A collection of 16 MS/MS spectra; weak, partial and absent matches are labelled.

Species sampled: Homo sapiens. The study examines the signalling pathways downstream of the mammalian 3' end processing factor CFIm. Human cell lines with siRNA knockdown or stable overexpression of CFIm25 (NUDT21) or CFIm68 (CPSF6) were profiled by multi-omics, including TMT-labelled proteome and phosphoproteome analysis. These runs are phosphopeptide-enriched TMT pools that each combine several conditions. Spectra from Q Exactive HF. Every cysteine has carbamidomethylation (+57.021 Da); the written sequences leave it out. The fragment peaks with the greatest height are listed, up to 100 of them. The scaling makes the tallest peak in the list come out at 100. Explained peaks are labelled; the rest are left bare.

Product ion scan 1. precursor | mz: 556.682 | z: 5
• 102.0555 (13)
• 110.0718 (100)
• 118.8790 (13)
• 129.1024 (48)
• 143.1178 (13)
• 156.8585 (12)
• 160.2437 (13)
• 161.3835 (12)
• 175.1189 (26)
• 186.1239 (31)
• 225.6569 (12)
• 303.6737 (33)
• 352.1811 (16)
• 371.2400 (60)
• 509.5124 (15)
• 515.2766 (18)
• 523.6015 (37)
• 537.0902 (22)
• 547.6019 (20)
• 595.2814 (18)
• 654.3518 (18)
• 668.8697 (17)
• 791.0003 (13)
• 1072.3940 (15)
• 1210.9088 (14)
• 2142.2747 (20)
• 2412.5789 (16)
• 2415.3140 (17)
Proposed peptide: no reliable match

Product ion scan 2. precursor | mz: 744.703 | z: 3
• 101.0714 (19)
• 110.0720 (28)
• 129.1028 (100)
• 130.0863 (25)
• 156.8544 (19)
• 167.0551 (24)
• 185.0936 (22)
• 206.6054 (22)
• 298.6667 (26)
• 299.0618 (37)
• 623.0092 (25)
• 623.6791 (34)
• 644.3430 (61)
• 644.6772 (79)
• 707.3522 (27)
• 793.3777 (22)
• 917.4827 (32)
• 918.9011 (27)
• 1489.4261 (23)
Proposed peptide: no peptide assigned

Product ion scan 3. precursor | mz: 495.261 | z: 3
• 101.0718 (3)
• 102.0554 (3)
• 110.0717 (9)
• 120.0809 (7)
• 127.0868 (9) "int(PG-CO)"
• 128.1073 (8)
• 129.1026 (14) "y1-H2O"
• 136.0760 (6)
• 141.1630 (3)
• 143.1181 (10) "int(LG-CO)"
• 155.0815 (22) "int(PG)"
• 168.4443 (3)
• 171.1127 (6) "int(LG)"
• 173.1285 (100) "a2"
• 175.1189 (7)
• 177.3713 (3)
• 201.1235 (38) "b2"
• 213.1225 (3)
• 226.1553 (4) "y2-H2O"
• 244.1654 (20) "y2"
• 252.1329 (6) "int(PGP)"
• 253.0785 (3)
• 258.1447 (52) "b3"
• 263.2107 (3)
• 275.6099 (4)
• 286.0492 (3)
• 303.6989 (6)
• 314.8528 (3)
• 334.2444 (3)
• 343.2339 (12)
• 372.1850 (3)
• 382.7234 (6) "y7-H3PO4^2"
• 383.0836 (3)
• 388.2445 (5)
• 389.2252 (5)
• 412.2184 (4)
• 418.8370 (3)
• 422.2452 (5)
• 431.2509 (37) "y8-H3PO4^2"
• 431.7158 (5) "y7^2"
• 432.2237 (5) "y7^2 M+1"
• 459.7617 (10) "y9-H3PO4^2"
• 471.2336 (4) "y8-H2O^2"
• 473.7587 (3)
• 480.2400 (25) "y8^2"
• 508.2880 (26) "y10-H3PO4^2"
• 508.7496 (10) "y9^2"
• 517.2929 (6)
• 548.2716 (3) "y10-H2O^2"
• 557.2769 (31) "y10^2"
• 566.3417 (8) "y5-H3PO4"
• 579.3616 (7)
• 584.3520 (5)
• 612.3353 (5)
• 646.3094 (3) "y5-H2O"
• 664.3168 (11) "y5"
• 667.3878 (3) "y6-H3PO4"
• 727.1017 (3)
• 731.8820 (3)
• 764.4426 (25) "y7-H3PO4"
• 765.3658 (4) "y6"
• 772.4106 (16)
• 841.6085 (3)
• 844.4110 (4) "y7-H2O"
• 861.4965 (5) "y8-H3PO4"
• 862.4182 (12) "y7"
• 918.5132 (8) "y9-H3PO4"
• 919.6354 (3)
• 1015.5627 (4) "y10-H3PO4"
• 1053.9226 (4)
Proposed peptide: SLGLPGPPTPRS(+79.97)PK (0.95)
Elemental formula: C63H107N18O21P
Explained intensity: 75%

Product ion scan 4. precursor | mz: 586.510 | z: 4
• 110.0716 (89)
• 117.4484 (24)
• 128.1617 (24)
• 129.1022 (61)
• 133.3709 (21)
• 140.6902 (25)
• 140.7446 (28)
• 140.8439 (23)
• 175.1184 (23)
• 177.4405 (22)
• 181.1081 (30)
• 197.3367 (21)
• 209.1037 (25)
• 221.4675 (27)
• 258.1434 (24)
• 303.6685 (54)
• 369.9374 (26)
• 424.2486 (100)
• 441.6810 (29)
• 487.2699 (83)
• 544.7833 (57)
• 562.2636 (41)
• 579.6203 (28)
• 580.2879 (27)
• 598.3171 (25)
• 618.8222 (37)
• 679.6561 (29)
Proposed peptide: not identified

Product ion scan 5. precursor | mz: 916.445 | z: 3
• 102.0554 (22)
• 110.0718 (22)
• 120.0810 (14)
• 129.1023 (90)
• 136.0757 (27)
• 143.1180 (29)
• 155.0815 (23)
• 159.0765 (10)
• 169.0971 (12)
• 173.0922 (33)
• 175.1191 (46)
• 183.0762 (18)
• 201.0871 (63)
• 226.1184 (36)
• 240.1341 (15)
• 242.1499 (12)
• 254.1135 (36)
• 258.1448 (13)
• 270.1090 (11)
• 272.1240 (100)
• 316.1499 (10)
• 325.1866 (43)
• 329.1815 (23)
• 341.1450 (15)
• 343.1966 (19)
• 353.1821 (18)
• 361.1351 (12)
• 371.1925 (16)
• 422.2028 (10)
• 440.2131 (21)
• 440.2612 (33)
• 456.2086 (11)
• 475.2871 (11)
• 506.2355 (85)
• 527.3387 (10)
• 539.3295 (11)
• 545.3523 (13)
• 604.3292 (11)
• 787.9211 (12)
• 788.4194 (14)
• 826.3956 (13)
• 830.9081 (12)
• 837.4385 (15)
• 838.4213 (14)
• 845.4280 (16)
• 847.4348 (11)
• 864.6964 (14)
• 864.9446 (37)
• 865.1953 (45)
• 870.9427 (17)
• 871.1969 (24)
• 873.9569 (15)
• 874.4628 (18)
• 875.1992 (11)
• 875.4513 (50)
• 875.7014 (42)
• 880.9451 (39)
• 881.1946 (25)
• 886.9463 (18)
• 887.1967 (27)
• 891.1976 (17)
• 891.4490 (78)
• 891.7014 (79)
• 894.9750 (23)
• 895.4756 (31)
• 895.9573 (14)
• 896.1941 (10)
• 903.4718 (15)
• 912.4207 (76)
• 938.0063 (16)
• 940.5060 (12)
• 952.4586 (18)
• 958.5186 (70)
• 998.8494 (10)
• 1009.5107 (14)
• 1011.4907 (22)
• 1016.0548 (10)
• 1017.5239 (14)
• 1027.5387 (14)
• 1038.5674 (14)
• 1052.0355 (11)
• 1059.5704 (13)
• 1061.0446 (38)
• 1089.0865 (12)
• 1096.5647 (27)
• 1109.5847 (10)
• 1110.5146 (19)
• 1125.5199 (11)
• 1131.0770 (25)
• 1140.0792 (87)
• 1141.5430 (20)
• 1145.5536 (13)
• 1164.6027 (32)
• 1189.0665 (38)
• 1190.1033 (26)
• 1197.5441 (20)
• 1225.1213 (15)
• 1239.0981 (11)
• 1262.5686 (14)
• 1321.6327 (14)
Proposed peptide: not identified

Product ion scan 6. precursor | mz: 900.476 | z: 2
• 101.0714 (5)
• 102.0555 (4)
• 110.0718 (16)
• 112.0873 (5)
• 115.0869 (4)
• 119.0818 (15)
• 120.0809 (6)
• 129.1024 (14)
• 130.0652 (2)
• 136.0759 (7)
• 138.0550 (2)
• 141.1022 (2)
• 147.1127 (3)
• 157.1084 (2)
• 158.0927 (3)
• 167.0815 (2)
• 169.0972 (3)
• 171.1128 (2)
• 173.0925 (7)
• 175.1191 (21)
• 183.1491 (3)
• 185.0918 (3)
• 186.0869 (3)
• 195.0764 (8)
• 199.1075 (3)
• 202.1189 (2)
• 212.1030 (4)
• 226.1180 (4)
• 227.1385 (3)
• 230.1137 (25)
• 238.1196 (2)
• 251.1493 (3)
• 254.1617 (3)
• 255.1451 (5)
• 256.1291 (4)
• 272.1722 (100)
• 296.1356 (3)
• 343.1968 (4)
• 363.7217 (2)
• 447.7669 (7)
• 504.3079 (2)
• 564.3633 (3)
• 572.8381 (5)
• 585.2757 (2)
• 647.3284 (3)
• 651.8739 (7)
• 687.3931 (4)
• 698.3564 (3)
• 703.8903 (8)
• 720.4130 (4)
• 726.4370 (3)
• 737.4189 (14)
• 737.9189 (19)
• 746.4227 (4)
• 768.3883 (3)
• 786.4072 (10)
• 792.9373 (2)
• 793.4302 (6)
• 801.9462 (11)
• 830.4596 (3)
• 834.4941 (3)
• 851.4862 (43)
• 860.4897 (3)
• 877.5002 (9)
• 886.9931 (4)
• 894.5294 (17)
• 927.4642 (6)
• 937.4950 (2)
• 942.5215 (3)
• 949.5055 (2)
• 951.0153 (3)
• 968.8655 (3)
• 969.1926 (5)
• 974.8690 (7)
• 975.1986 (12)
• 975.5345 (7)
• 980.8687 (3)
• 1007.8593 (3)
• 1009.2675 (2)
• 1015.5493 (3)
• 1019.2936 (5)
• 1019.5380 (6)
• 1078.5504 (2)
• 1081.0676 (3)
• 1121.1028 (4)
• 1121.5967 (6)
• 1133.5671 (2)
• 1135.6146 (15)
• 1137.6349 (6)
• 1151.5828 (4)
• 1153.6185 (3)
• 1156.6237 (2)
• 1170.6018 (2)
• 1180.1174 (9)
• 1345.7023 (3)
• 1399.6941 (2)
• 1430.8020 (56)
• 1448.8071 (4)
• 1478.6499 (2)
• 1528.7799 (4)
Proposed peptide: unidentified

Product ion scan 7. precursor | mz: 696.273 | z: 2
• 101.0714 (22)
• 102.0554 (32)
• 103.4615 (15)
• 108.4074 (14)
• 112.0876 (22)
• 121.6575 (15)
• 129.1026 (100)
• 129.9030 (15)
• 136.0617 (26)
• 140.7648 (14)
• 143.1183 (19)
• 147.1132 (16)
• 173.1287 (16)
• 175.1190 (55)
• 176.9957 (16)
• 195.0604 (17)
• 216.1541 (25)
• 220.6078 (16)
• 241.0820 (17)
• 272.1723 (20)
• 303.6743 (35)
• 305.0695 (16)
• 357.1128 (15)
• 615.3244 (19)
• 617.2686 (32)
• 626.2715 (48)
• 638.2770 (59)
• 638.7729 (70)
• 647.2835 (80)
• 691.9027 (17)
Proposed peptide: unknown

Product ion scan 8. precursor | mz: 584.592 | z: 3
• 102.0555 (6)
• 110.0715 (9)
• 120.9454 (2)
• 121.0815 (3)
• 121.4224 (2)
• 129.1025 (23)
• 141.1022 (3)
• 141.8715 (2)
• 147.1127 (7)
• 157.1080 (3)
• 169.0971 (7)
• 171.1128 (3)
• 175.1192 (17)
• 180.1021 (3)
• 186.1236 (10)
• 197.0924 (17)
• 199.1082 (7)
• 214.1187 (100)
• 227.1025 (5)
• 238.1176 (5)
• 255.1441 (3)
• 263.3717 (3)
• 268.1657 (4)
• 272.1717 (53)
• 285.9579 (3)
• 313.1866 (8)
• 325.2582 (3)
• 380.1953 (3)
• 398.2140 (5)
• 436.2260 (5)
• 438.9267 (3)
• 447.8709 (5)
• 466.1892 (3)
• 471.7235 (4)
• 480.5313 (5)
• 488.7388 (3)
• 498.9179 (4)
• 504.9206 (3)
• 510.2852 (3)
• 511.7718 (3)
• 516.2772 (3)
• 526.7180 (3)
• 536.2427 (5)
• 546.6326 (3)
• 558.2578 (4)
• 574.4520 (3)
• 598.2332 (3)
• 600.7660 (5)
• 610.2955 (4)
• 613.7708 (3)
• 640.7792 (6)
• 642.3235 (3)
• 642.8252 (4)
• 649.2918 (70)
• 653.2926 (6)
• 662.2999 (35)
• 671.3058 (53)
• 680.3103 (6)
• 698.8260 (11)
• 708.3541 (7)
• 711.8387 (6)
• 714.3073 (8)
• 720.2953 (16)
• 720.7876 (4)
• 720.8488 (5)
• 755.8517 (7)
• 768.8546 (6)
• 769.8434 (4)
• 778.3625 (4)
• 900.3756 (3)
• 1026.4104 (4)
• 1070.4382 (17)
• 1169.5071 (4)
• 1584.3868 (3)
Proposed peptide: unknown

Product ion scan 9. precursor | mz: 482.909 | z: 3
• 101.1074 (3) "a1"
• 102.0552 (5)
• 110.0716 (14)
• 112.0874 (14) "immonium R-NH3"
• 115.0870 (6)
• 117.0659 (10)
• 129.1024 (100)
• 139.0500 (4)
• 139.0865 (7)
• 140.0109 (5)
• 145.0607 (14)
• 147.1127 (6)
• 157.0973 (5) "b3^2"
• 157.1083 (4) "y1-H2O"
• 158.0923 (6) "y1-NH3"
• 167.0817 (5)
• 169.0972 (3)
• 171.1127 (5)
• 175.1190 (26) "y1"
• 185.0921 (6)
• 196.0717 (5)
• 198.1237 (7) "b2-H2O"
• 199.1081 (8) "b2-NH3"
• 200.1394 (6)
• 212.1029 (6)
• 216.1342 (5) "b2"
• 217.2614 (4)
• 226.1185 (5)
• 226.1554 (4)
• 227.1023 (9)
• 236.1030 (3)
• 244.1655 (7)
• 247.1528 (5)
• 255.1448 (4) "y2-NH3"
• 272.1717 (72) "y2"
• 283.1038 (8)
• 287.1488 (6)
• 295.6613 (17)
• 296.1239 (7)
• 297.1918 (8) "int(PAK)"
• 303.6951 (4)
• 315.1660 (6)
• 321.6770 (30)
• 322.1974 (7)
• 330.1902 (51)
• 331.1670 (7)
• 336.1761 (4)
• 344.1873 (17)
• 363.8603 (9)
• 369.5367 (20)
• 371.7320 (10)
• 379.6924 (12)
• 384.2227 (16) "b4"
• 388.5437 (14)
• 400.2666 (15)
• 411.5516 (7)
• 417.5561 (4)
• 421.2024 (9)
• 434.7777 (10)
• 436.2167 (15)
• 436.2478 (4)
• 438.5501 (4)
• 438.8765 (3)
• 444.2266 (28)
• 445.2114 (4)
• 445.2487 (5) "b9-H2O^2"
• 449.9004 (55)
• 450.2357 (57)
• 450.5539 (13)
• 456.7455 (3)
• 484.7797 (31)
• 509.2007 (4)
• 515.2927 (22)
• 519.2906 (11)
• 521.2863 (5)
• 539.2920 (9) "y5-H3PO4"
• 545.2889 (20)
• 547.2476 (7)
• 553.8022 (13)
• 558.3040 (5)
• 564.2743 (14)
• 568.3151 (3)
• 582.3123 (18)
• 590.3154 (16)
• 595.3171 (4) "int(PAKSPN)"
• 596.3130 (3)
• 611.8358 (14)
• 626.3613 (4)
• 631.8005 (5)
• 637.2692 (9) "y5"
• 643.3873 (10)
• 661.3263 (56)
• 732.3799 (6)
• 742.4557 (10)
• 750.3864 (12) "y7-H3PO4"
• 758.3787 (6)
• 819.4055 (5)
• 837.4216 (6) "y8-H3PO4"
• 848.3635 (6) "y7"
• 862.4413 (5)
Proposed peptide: KSPAKSPNPST(+79.97)PR (0.80) / KSPAKSPNPS(+79.97)TPR (0.20)
The site of the modification is ambiguous.

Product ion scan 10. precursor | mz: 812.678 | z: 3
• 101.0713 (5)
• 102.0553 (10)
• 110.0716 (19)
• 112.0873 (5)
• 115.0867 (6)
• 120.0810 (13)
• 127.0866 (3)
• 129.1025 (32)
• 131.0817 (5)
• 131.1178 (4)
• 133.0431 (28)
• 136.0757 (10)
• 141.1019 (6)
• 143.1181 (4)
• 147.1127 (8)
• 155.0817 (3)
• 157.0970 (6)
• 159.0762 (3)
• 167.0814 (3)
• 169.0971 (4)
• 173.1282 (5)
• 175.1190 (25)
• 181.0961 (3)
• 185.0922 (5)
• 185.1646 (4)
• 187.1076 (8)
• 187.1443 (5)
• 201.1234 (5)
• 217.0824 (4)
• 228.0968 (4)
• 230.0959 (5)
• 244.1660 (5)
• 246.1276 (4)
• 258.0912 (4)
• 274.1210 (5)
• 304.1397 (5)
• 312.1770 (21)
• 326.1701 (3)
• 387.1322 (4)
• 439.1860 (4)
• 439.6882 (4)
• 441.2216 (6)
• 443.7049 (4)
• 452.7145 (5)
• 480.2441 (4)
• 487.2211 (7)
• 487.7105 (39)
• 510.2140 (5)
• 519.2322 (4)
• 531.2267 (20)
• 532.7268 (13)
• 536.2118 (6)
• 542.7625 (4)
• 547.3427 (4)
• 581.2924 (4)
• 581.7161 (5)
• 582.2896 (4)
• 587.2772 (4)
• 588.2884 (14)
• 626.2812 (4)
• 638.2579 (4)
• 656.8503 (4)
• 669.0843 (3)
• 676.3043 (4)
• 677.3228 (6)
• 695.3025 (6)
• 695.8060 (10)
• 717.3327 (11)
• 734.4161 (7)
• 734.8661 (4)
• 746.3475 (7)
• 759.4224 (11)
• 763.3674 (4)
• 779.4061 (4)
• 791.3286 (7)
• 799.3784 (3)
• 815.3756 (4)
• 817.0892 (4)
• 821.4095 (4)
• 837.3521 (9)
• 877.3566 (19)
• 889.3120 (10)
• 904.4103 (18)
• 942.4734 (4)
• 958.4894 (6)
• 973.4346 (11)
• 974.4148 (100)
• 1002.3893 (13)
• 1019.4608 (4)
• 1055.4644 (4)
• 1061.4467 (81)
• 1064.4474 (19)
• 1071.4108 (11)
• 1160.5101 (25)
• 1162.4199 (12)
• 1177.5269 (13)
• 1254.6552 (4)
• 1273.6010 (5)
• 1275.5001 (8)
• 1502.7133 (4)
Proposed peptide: unidentified

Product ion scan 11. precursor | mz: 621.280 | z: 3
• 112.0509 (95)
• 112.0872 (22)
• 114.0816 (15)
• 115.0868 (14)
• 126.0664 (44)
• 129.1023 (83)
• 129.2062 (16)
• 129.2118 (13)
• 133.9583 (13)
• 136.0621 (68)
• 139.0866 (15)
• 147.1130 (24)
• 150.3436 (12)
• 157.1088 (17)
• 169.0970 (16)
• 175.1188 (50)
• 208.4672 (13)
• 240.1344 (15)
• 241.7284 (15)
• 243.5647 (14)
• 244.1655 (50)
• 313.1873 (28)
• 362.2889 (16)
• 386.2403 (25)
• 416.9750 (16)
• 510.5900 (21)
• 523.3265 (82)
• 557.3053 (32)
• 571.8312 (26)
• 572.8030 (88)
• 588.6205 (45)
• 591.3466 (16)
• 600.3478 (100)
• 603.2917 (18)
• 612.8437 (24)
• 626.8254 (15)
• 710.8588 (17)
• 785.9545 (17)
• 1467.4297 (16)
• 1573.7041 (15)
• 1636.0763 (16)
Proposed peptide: none found

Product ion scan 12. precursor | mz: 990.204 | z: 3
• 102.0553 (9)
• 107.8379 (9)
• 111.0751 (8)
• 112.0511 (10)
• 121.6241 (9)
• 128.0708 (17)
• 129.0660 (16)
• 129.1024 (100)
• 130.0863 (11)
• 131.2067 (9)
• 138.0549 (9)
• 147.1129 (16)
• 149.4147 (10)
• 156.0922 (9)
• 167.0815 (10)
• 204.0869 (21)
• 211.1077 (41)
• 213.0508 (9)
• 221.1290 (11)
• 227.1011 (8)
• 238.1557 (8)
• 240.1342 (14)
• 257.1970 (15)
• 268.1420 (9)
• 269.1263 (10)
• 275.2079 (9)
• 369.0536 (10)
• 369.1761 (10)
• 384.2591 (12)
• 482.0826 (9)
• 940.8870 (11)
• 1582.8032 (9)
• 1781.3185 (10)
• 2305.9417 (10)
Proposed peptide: no confident match

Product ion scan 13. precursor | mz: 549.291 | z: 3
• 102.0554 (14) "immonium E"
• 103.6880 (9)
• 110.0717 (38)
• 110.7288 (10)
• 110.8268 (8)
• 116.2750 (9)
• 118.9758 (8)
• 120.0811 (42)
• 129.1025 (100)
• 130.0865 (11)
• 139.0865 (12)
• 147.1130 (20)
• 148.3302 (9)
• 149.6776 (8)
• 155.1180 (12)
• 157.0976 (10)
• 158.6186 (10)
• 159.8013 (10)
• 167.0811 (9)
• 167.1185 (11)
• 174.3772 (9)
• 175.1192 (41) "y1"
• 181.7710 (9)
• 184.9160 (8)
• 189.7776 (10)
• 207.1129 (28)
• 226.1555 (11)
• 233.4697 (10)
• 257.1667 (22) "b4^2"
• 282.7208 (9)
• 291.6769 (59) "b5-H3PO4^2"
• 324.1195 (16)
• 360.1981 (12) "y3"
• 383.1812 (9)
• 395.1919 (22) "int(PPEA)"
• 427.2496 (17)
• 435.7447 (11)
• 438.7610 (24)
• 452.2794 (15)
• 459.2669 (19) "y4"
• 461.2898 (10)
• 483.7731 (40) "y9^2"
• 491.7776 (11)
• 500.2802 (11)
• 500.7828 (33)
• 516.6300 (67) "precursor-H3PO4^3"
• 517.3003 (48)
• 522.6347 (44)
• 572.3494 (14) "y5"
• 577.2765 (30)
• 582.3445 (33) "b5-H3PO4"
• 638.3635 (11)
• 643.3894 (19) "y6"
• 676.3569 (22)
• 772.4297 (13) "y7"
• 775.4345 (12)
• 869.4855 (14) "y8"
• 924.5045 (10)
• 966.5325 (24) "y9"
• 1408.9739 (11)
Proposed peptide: SRLRS(+79.97)PPEALVQGR (0.95)
Elemental formula: C66H117N24O23P
Explained intensity: 35%

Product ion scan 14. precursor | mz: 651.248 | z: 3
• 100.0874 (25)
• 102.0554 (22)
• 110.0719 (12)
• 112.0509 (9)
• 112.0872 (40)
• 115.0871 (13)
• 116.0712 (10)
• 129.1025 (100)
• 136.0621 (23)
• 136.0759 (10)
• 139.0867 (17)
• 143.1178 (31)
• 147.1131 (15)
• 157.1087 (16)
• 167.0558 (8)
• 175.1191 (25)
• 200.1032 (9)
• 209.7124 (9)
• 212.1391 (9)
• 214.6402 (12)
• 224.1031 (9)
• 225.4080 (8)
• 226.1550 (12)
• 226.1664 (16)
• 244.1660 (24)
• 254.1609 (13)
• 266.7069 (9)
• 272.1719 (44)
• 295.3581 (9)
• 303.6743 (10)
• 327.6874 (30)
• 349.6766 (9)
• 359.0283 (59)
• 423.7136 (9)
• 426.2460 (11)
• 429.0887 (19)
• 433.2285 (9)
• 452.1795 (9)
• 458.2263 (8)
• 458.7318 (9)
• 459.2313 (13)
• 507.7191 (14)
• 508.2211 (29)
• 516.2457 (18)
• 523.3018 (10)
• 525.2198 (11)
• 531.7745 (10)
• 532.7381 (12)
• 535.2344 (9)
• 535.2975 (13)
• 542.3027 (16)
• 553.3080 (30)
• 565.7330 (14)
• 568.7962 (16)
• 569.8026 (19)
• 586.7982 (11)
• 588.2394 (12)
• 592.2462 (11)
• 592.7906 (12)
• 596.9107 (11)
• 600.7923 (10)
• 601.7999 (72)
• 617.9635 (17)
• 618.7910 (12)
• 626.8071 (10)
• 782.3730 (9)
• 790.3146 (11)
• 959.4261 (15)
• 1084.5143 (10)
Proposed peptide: not identified

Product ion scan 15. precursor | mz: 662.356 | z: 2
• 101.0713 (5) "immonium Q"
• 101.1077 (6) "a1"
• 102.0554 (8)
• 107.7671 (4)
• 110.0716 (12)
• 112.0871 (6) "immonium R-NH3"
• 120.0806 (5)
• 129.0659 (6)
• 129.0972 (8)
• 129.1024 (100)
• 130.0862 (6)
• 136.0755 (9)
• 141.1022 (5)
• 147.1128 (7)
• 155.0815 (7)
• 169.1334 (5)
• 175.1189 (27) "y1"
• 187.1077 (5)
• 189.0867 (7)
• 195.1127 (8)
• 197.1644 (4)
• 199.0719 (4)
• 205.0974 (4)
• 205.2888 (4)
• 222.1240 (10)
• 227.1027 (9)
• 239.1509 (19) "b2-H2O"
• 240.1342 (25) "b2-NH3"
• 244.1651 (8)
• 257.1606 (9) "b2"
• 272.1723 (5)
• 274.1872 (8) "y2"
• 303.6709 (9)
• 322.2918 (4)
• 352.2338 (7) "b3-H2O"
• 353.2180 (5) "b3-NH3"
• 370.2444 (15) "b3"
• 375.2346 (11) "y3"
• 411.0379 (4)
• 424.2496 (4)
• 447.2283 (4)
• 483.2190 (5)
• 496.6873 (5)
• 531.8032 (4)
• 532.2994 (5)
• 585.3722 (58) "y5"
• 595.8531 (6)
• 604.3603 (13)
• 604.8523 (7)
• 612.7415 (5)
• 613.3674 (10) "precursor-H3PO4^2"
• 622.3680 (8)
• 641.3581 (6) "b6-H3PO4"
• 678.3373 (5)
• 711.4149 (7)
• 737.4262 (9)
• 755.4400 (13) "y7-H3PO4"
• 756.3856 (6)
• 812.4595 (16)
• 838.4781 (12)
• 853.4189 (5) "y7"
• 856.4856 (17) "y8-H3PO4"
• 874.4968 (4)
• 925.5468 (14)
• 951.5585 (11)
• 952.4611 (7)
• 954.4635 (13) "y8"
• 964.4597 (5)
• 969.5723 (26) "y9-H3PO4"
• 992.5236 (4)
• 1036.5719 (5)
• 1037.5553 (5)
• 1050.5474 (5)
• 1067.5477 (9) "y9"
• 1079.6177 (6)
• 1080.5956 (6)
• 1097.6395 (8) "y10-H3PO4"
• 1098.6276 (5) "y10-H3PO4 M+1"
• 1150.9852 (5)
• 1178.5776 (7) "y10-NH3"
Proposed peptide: KQITTS(+79.97)PITVR (0.95)
Elemental formula: C54H99N16O20P
Explained intensity: 41%

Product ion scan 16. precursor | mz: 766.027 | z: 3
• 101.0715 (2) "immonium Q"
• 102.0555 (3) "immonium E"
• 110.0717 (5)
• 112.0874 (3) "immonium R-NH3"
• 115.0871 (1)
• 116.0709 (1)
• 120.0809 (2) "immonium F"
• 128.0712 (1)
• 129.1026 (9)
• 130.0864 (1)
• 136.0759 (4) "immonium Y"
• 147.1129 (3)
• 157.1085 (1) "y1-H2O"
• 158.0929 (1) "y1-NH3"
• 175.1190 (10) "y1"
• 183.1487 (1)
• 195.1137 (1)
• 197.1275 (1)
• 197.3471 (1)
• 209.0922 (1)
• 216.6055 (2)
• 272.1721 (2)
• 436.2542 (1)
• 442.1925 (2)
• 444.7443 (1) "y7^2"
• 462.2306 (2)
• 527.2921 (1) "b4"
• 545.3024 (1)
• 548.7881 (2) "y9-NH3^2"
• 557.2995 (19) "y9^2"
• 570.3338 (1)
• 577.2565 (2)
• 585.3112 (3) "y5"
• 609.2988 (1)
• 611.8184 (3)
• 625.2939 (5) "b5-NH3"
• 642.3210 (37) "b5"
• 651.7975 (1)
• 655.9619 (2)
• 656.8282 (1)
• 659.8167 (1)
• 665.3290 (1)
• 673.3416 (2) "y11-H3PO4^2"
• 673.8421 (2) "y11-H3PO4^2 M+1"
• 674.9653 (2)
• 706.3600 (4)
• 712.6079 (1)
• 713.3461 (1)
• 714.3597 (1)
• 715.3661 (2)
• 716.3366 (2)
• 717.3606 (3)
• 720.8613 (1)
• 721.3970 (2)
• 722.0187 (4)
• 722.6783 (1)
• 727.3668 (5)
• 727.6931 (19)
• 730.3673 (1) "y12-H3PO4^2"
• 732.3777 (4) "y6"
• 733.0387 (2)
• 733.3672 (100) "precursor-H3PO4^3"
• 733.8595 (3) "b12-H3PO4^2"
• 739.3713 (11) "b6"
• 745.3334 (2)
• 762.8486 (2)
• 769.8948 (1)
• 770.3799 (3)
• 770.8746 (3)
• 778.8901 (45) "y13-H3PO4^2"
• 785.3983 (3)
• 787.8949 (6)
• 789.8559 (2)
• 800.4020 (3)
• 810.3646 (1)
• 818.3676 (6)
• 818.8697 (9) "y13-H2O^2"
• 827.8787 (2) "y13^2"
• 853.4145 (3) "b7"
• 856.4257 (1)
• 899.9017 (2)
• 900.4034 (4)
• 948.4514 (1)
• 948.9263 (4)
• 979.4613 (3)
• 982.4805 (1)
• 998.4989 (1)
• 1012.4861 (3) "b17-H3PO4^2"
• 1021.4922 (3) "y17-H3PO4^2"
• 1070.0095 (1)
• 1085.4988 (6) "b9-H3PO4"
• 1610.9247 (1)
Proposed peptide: RLQEDPNYS(+79.97)PQRFPNAQR (0.99)
Elemental formula: C95H147N32O33P
Explained intensity: 65%